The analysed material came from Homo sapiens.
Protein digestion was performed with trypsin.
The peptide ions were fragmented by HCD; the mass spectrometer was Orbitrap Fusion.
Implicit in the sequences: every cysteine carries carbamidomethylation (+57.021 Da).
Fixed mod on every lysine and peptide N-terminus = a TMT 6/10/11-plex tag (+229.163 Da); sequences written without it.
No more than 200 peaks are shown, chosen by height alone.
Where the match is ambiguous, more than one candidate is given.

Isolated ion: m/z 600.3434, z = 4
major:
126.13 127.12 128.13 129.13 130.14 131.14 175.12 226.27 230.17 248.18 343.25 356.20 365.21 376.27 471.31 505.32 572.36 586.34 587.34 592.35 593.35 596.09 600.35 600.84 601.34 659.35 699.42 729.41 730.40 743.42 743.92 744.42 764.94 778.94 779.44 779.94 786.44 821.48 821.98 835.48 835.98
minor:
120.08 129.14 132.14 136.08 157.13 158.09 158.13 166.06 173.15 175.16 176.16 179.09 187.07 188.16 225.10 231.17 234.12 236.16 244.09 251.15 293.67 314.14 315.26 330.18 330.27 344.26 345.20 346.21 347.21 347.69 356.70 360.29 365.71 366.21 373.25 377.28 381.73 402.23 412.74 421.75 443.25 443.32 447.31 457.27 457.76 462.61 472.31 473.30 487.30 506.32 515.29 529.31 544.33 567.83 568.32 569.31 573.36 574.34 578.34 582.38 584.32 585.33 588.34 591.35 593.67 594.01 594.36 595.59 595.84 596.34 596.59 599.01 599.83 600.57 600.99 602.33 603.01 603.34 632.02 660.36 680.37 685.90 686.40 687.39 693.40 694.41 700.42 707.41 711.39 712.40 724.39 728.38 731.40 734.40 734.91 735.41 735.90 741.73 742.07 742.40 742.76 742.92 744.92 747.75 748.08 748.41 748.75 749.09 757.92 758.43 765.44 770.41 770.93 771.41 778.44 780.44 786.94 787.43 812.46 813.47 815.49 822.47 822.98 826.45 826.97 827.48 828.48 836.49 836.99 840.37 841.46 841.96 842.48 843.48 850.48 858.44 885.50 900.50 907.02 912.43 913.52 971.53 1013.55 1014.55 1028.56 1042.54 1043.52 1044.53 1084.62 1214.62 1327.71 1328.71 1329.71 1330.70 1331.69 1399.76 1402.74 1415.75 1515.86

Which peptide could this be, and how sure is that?
1. LQDLQGEKDALHSEK, probability 99%

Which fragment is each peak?
y1 = 376.27; y2 = 505.32; y3 = 592.35; y4 = 729.41; y4++ = 365.21; y5++ = 421.75; y6 = 913.52; y6++ = 457.27; y7 = 1028.56; y8++ = 693.40; y8+++ = 462.61; y10++ = 786.44; y12++ = 907.02; b1 = 343.25; b2 = 471.31; b3 = 586.34; b4 = 699.42; b5 = 827.48; b7 = 1013.55; b8++ = 685.90; b9++ = 743.42; b10++ = 778.94; b11++ = 835.48; b12+++ = 603.01; b13+++ = 632.02; y2-H2O = 487.30; y3-H2O = 574.34; y4-H2O = 711.39; y4-H2O++ = 356.20; y5-H2O++ = 412.74; b3-H2O = 568.32; b3-NH3 = 569.31; b10-NH3++ = 770.41; a1 = 315.26; a2 = 443.32; parent-H2O++++ = 595.84; GE internal = 187.07; HS internal = 225.10; QD internal = 244.09; LH internal = 251.15; GEK internal = 544.33; EKD internal = 602.33; GEKD internal = 659.35; tag ion = 230.17; reporter ion = 126.13; reporter ion = 127.12; reporter ion = 128.13; reporter ion = 129.13; reporter ion = 129.14; reporter ion = 130.14; reporter ion = 131.14; reporter ion isotope = 132.14; tag ion isotope = 231.17; b1 isotope = 344.26; y4-H2O++ isotope = 356.70; y4++ isotope = 365.71; y4++ 2nd isotope = 366.21; y1 isotope = 377.28; b2 isotope = 472.31; y2 isotope = 506.32; b3 isotope = 587.34; y3 isotope = 593.35; y3 2nd isotope = 594.36; parent-H2O++++ isotope = 596.09; parent-H2O++++ 2nd isotope = 596.34; parent-H2O++++ 3rd isotope = 596.59; b12+++ isotope = 603.34; GEKD internal isotope = 660.36; b8++ isotope = 686.40; y4-H2O isotope = 712.40; b9++ isotope = 743.92; b9++ 2nd isotope = 744.42; b9++ 3rd isotope = 744.92; b10++ isotope = 779.44; b10++ 2nd isotope = 779.94; b10++ 3rd isotope = 780.44; b5 isotope = 828.48; b11++ isotope = 835.98; b11++ 2nd isotope = 836.49; b11++ 3rd isotope = 836.99; b7 isotope = 1014.55

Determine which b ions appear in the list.
b1, b2, b3, b4, b5, b7, b8, b9, b10, b11, b12 and b13.

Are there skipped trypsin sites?
1; cleavage was missed after K8.